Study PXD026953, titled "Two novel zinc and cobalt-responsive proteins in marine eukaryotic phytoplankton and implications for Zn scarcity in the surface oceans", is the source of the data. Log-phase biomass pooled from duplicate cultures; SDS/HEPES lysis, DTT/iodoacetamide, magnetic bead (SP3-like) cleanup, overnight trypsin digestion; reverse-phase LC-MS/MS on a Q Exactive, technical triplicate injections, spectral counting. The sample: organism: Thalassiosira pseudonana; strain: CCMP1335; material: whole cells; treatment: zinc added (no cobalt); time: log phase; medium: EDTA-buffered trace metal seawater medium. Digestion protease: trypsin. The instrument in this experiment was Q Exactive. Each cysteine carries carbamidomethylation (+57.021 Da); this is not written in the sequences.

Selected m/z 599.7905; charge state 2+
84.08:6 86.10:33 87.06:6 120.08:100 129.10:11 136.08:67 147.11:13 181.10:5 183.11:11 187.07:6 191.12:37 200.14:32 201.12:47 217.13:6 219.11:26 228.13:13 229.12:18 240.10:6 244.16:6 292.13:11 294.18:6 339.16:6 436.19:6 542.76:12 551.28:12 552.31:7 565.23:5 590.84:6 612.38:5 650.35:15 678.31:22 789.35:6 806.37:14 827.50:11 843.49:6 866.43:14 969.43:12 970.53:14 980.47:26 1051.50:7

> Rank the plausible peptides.
FANSEVAGEFK
How sure: 99%

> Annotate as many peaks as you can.
84.08: Imm-K-NH3; 87.06: Imm-N; 120.08: Imm-F; 129.10: y1-H2O; 147.11: y1; 191.12: a2; 219.11: b2; 228.13: int VAG; 294.18: y2; 551.28: y5; 650.35: y6; 866.43: y8; 980.47: y9; 1051.50: y10
Apparently also in the isolation window: DLYQIECEK (2+, m/z 599.27): 229.12: b2; 436.19: y3; 565.23: y4; 678.31: y5; 806.37: y6; 969.43: y7